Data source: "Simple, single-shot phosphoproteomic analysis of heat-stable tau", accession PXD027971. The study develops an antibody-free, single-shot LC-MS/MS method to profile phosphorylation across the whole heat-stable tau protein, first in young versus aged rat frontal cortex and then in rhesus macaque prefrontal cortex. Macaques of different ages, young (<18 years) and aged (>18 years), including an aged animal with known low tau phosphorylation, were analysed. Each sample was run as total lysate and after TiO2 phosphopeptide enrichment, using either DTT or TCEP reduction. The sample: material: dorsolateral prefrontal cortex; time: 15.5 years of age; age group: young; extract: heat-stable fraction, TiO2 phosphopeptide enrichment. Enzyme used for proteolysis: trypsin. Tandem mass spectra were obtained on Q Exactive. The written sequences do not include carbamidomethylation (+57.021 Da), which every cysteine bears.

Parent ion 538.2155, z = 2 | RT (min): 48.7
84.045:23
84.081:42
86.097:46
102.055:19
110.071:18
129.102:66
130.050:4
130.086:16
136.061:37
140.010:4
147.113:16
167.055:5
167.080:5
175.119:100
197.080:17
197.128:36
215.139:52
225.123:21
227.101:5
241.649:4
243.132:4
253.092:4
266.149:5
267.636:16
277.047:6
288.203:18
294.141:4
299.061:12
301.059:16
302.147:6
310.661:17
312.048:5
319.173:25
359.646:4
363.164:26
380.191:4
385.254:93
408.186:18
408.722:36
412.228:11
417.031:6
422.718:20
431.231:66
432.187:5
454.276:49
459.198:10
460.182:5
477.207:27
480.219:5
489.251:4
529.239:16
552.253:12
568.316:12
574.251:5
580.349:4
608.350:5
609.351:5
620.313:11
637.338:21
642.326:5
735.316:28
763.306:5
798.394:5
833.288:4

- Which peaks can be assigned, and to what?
  175.119 y1, 288.203 y2, 385.254 y3, 552.253 y4, 833.288 y6, 243.132 b2, 454.276 y4-98, 568.316 y5-98, 735.316 y6-98, 225.123 b2-18, 102.055 a1, 215.139 a2, 84.045 imm(E-18), 86.097 imm(L/I)

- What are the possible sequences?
  ELS[Phospho]NS[Phospho]PLR 99%

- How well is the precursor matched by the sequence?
  +1.5 ppm, based on a calculated m/z of 538.2147.

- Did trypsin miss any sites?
  Count: 0.